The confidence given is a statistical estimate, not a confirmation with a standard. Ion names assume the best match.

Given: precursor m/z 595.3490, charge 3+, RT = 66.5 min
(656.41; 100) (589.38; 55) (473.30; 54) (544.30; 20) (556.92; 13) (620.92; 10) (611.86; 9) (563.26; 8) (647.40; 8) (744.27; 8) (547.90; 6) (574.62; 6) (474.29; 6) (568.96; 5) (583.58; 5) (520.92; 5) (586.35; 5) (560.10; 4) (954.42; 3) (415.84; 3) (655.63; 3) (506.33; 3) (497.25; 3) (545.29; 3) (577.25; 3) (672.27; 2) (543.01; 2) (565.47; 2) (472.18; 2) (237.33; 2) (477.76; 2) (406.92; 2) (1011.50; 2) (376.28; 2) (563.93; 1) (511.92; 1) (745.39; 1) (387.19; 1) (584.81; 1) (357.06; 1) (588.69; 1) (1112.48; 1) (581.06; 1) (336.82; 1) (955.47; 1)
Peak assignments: [(656.41, "b11^2"), (589.38, "parent-H2O^3"), (473.30, "y2"), (544.30, "y3"), (556.92, "b9^2"), (620.92, "b10^2"), (611.86, "b10-H2O^2"), (647.40, "b11-H2O^2"), (744.27, "b5"), (547.90, "b9-H2O^2"), (474.29, "y2 iso1"), (520.92, "y8^2"), (954.42, "b7"), (415.84, "y6^2"), (506.33, "b8^2"), (497.25, "b8-H2O^2"), (545.29, "y3 iso1"), (672.27, "y4"), (1011.50, "b8"), (745.39, "b5 iso1"), (955.47, "b7 iso1")]
Shortlist:
#1 (+229.16)-LANSEPIGTQAPK(+229.16) [very strong, 99%]
Mods: a TMT 6/10/11-plex tag on the N-terminus and a TMT 6/10/11-plex tag on K13 | Error: +0.4 ppm | Cleavages seen: 6 of 12 | From protein: Dystonin (Dst, Q91ZU6) | Residues: 5455-5467 | Precursor neutral mass: 1783.025 Da | Order not shown by the fragments: L1-E5, P6-I7, P12-K13

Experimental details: Material from Mus musculus was analysed. The digestion used trypsin. Peptide fragmentation: CID. MS2 resolution: low (0.5 m/z tolerance).